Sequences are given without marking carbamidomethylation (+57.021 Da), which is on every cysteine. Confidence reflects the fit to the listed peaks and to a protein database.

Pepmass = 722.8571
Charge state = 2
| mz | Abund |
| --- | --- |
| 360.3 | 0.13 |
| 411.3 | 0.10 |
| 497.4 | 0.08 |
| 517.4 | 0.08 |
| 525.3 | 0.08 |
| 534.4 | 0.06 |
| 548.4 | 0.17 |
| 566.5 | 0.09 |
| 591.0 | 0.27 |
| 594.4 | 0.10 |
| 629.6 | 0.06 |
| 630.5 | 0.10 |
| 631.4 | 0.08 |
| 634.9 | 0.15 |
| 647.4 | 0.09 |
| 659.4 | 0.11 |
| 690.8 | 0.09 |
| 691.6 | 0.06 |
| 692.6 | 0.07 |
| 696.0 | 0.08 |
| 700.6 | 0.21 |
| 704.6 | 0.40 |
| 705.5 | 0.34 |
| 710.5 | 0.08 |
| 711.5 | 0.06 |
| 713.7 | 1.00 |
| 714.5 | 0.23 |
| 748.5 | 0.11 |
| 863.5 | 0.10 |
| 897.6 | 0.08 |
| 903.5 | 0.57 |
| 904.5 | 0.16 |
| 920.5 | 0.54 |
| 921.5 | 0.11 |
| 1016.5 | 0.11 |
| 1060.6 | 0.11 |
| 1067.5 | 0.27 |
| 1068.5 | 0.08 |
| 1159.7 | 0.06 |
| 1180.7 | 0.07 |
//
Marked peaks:
548.4 → y5
647.4 → y6
748.5 → y7
863.5 → y8
920.5 → y9
1067.5 → y10
534.4 → y10(2+)
1180.7 → y11
591.0 → y11(2+)
525.3 → b4
897.6 → b8
903.5 → y9-NH3
360.3 → b3-H2O
497.4 → a4
713.7 → precursor-H2O(2+)
904.5 → y9-NH3 M+1
921.5 → y9 M+1
1068.5 → y10 M+1
Top hit: YTLFGDTVNTASR
Confidence: confident
Calculated mass: 1443.6994 Da
Bond coverage: 7 of 12
Precursor neutral mass: 1443.700 Da

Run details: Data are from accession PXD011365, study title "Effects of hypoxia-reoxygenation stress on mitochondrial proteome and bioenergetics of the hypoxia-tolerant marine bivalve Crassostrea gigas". Species: Magallana gigas. The sample: material: gill mitochondria; extract: phosphoprotein-enriched mitochondrial proteins. The peptides come from proteins digested with trypsin. Expect fragment mass errors of up to 0.5 m/z.